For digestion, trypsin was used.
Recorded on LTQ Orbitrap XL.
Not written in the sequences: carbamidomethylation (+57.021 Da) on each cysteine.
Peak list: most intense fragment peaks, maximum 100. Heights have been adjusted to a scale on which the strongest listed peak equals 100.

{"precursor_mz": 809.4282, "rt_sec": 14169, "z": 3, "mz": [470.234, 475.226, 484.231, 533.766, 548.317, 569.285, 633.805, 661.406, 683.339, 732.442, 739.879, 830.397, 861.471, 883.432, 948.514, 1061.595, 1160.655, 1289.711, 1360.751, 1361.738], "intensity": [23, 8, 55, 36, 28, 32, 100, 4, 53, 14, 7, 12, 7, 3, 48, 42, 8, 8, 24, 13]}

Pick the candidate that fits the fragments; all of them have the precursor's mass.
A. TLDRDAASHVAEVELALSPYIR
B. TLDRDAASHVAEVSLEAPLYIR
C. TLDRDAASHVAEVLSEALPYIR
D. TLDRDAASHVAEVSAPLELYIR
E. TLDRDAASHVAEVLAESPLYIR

C: TLDRDAASHVAEVLSEALPYIR. Compare the matched b and y ions: 11 for A, 14 for B, 17 for C, 10 for D and 14 for E.

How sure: secure, 99%
Fragment matches: {"475.226": "b9-H2O 2+", "484.231": "b9 2+", "533.766": "b10 2+", "548.317": "y4", "569.285": "b11 2+", "633.805": "b12 2+", "661.406": "y5", "683.339": "b13 2+", "732.442": "y6", "739.879": "b14 2+", "830.397": "b8", "861.471": "y7", "883.432": "b17 2+", "948.514": "y8", "1061.595": "y9", "1160.655": "y10", "1289.711": "y11", "1360.751": "y12"}